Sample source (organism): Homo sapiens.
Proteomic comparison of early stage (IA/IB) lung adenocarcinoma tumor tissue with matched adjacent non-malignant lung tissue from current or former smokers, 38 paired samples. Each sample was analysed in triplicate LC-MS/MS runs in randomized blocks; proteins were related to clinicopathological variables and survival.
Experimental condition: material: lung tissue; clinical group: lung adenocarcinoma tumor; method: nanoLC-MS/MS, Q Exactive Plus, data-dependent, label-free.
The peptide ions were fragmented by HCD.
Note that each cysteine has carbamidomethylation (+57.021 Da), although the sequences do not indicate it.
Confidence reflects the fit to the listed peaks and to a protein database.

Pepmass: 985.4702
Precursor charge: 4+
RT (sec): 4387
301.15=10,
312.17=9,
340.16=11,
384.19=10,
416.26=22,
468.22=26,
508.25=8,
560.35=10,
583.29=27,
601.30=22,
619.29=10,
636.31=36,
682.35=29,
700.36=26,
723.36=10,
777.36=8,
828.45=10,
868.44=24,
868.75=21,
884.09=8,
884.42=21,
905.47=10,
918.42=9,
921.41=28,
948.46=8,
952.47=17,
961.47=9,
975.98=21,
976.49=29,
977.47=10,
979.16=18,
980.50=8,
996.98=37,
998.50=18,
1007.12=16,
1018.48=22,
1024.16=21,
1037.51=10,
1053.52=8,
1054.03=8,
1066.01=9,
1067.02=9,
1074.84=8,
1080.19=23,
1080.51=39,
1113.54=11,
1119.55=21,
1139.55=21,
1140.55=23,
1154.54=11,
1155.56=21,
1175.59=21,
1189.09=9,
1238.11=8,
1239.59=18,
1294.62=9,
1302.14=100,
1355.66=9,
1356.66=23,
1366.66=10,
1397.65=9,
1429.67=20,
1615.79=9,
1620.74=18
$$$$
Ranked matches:
1) SAAATQAVPAPNQQ(+0.98)PEVFCNQIFINNEWHDAVSRK, probability 50%
2) SAAATQAVPAPN(+0.98)QQPEVFCNQIFINNEWHDAVSRK, probability 15%
3) SAAATQAVPAPNQQPEVFCNQIFINNEWHDAVSRK at M+1, probability 15%
4) SAAATQAVPAPNQ(+0.98)QPEVFCNQIFINNEWHDAVSRK, probability 10%
Observed mass: 3937.852 Da
Explained peaks (best match): 301.15: b4 | 340.16: internal PNQ | 384.19: b5-H2O | 508.25: internal PAPNQ | 560.35: y5 | 583.29: b7-H2O | 601.30: b7 | 682.35: b8-H2O | 700.36: b8 | 868.44: b10 | 977.47: y16-NH3²⁺ | 980.50: y8-H2O | 998.50: y8 | 1066.01: y17²⁺ | 1080.51: y27³⁺ | 1113.54: y28³⁺ | 1139.55: y18²⁺ | 1189.09: y19²⁺ | 1302.14: y21²⁺ | 1355.66: y11 | 1366.66: y22²⁺ | 1615.79: y13